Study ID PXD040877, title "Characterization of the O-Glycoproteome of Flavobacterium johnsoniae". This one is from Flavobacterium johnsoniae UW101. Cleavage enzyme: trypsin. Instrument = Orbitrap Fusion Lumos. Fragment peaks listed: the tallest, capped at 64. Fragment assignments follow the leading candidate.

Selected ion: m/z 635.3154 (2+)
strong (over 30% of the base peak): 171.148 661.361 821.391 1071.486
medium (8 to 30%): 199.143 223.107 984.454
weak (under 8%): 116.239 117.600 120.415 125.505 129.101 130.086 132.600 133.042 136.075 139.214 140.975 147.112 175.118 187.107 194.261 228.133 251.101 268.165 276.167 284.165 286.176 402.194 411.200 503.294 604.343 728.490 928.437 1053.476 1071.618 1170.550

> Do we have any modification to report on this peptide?
Yes, this peptide carries carbamidomethylation on C5.

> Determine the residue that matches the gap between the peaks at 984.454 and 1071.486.
The residue matching the gap of 87.032 is serine (S), residue mass 87.032.

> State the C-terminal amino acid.
Residue: arginine (R).

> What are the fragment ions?
175.118: y1 | 276.167: y2 | 503.294: y4 | 604.343: y5 | 661.361: y6 | 821.391: y7 | 411.200: y7 2+ | 984.454: y8 | 1071.486: y9 | 1170.550: y10 | 199.143: b2 | 286.176: b3 | 402.194: y7-H2O 2+ | 1053.476: y9-H2O | 268.165: b3-H2O | 171.148: a2 | 187.107: internal VS | 223.107: internal SY-CO | 228.133: internal NL | 251.101: internal SY | 133.042: immonium C(cam) | 136.075: immonium Y

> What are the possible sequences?
VVSYC[+57.0215]GTNLTR
Conf.: almost certain